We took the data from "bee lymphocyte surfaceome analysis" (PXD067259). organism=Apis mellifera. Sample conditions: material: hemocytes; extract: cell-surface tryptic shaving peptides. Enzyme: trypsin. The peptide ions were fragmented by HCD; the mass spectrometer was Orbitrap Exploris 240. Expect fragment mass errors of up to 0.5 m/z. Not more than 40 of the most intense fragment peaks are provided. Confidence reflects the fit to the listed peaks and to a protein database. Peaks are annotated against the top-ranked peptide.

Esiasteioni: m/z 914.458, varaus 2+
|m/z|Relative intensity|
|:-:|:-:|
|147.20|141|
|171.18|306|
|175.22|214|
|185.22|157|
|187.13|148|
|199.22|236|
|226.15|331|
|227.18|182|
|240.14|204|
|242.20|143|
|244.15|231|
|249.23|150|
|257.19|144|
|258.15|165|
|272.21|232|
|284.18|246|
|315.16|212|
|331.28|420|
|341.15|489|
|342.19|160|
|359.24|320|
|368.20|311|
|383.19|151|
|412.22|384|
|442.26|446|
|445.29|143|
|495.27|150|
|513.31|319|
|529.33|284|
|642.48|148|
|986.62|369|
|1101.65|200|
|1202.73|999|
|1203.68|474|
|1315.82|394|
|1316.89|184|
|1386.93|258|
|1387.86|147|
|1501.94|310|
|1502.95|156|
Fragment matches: a2 at 171.18 | y1 at 175.22 | b2 at 199.22 | y2 at 272.21 | y3 at 359.24 | b4 at 442.26 | b5-H2O at 495.27 | b5 at 513.31 | y5 at 529.33 | y6 at 642.48 | y9 at 986.62 | y10 at 1101.65 | y11 at 1202.73 | y11 13C at 1203.68 | y12 at 1315.82 | y12 13C at 1316.89 | y13 at 1386.93 | y13 13C at 1387.86 | y14 at 1501.94 | y14 13C at 1502.95
Candidate peptides:
1) TPQDAITDNTEIAVSPR (0.99)
Formula: C76H126N22O30; Calculated mass: 1826.9010 Da; Intensity explained: 58%; From protein: RING-type E3 ubiquitin transferase (410505, A0A7M7R762); Position in protein: 46-62; Species: Apis mellifera; Order not fixed by the main ion series: T1-P2, N9-E11, A13-V14